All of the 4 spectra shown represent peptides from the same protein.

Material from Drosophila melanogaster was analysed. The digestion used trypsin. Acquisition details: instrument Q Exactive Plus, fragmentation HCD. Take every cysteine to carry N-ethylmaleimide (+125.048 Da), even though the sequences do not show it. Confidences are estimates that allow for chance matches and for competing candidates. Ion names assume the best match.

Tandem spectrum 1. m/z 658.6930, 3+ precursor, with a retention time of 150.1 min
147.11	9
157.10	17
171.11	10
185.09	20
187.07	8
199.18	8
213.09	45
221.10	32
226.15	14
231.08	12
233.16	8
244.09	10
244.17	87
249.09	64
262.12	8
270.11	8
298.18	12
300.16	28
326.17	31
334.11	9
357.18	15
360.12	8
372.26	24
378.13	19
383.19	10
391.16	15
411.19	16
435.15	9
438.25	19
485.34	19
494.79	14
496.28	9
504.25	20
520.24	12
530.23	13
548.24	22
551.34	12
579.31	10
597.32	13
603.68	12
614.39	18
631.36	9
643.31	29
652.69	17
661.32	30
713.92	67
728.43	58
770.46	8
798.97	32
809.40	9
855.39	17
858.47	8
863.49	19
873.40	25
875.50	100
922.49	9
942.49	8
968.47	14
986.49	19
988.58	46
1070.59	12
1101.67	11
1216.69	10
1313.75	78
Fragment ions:
147.11 y1 +K
244.17 y2 +P
372.26 y3 +K
485.34 y4 +L
614.39 y5 +E
728.43 y6 +N
875.50 y7 +F
438.25 y7++
988.58 y8 +L
494.79 y8++
1101.67 y9 +I
551.34 y9++
1216.69 y10 +D
1313.75 y11 +P
713.92 y12++ +L
770.46 y13++ +I
798.97 y14++ +G
863.49 y15++ +E
249.09 b2 +M(ox)T
378.13 b3 +E
435.15 b4 +G
548.24 b5 +I
661.32 b6 +L
873.40 b8 +PD
986.49 b9 +I
226.15 y2-H2O
858.47 y7-NH3
185.09 b2-CH4SO
231.08 b2-H2O
360.12 b3-H2O
530.23 b5-H2O
597.32 b6-CH4SO
643.31 b6-H2O
809.40 b8-CH4SO
855.39 b8-H2O
922.49 b9-CH4SO
968.47 b9-H2O
221.10 a2
520.24 a5
652.69 p-H2O+++
171.11 internal GI
187.07 internal EG
213.09 internal PD
244.09 internal NE
262.12 internal FN
300.16 internal EGI
326.17 internal LPD
357.18 internal NEL
391.16 internal FNE
504.25 internal LFNE
Hits:
1. M(ox)TEGILPDILFNELKPK [high]

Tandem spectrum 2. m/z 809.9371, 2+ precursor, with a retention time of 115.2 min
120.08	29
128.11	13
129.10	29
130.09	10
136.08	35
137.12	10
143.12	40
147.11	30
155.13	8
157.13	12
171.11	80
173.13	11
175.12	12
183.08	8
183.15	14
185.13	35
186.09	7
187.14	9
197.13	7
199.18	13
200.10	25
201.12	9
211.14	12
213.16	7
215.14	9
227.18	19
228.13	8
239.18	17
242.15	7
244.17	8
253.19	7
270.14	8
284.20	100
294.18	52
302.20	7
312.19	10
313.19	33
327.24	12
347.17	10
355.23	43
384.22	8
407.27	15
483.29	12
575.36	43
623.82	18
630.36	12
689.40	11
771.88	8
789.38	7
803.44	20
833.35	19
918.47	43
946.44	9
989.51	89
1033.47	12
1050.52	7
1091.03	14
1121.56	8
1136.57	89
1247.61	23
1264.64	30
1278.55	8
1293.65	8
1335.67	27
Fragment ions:
147.11 y1 +K
294.18 y2 +F
407.27 y3 +L
575.36 y5 +PA
689.40 y6 +N
803.44 y7 +N
918.47 y8 +D
989.51 y9 +A
1136.57 y10 +F
1264.64 y11 +Q
1335.67 y12 +A
171.11 b2 +AV
284.20 b3 +L
355.23 b4 +A
483.29 b5 +Q
630.36 b6 +F
129.10 y1-H2O
130.09 y1-NH3
1247.61 y11-NH3
623.82 y11-H2O++
143.12 a2
327.24 a4
157.13 internal LA-CO
185.13 internal LA
200.10 internal AQ
213.16 internal VL
313.19 internal LAQ
347.17 internal AQF
120.08 imm(F)
Hits:
1. AVLAQFADNNPALFK [high]

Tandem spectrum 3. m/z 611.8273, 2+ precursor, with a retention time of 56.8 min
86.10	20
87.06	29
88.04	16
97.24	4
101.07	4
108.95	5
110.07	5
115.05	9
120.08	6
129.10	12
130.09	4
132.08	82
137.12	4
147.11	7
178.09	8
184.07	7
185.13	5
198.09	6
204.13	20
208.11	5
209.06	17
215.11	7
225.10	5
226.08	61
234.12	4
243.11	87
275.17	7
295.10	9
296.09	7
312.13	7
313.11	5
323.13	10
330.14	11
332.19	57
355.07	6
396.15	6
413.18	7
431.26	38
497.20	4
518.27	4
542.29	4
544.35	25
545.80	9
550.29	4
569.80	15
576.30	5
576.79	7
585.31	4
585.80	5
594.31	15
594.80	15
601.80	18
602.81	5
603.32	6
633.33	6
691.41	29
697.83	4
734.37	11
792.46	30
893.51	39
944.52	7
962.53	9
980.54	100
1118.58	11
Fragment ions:
147.11 y1 +K
204.13 y2 +G
275.17 y3 +A
332.19 y4 +G
431.26 y5 +V
544.35 y6 +I
691.41 y7 +F
792.46 y8 +T
893.51 y9 +T
980.54 y10 +S
243.11 b2 +NQ
330.14 b3 +S
129.10 y1-H2O
130.09 y1-NH3
962.53 y10-H2O
545.80 y11-H2O++
225.10 b2-H2O
226.08 b2-NH3
312.13 b3-H2O
313.11 b3-NH3
413.18 b4-H2O
87.06 a1
215.11 a2
86.10 imm(L/I)
101.07 imm(Q)
120.08 imm(F)
Hits:
1. NQSTTFIVGAGK [high]

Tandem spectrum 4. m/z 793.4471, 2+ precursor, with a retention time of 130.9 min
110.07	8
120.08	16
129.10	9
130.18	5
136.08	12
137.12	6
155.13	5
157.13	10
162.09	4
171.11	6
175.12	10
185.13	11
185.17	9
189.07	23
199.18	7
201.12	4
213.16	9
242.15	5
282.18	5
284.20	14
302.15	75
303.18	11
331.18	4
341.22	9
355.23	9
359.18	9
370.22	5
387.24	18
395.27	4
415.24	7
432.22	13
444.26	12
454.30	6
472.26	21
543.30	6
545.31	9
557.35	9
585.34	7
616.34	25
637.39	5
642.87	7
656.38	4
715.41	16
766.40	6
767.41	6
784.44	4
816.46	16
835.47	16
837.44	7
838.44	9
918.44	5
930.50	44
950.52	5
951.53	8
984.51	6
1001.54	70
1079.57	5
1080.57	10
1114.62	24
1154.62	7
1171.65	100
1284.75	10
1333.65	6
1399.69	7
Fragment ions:
175.12 y1 +R
303.18 y3 +GA
432.22 y4 +E
545.31 y5 +I
616.34 y6 +A
715.41 y7 +V
816.46 y8 +T
930.50 y9 +N
1001.54 y10 +A
1114.62 y11 +L
1171.65 y12 +G
642.87 y13++ +I
189.07 b2 +MG
302.15 b3 +L
415.24 b4 +I
472.26 b5 +G
585.34 b6 +L
656.38 b7 +A
984.51 y10-NH3
1154.62 y12-NH3
387.24 a4
444.26 a5
557.35 a6
784.44 p-H2O++
157.13 internal LA-CO
171.11 internal GL
185.13 internal LA
201.12 internal TV
242.15 internal GLA
284.20 internal GLI
341.22 internal GLIG
355.23 internal IGLA
Hits:
1. MGLIGLANTVAIEGAR [fairly high]

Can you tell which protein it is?
Peroxisomal multifunctional enzyme type 2 (Mfe2, Q9VXJ0).

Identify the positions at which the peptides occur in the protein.
MGLIGLANTVAIEGAR (172-187), MTEGILPDILFNELKPK (203-219), NQSTTFIVGAGK (442-453), AVLAQFADNNPALFK (529-543).

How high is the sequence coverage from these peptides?
The coverage comes to 60 of 598 residues, or 10%.